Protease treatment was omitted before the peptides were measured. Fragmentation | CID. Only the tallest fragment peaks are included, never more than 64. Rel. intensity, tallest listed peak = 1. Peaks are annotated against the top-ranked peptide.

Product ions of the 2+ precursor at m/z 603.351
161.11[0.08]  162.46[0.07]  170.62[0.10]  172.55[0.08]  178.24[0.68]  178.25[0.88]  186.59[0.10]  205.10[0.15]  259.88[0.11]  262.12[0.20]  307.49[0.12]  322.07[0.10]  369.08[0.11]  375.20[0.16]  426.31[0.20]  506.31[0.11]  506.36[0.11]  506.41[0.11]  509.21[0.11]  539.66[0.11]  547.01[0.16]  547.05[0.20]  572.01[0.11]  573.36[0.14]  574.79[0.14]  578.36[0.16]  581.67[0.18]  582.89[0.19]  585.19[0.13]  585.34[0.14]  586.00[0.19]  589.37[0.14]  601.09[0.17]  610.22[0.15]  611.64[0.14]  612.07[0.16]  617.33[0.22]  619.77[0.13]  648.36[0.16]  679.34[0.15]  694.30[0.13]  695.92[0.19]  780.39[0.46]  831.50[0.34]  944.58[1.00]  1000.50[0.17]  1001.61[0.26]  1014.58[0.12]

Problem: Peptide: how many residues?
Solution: A total of 10 residues.

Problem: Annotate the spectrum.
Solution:
205.10: y1
262.12: y2
375.20: y3
617.33: y5
780.39: y6
426.31: b4
589.37: b5
831.50: b7
944.58: b8

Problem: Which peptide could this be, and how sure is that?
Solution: KALIYEIIGW (prob. 0.99)

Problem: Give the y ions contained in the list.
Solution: y1, y2, y3, y5 and y6.